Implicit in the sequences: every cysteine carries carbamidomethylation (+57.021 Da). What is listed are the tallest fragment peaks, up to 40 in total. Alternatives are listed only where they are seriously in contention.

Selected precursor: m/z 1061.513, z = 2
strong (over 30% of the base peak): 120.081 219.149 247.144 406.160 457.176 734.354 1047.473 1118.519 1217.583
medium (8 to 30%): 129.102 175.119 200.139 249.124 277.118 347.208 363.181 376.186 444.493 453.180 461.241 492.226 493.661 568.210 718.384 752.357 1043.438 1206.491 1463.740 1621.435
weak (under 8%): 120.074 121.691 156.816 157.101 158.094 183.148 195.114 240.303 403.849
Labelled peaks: 175.119 is y(1)+ +R, 363.181 is y(3)+ +GM, 492.226 is y(4)+ +E, 734.354 is y(6)+ +IE, 1047.473 is y(9)+ +PTD, 1118.519 is y(10)+ +A, 1217.583 is y(11)+ +V, 247.144 is b(2)+ +FV, 461.241 is b(4)+ +VD, 158.094 is y(1)-NH3+, 219.149 is a(2)+, 120.081 is immonium F
Ranking:
* FVVDLSDQVAPTDIEEGMR with an M+1 precursor - highly likely, 90%
PTMs: none
Calculated monoisotopic mass: 2120.0096 Da
Matched intensity: 60%
Organism: Homo sapiens
Precursor neutral mass: 2121.011 Da (M+1 peak)

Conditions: The biological material was derived from Homo sapiens. Proteins were cut into peptides with trypsin. Fragment ions were generated by HCD.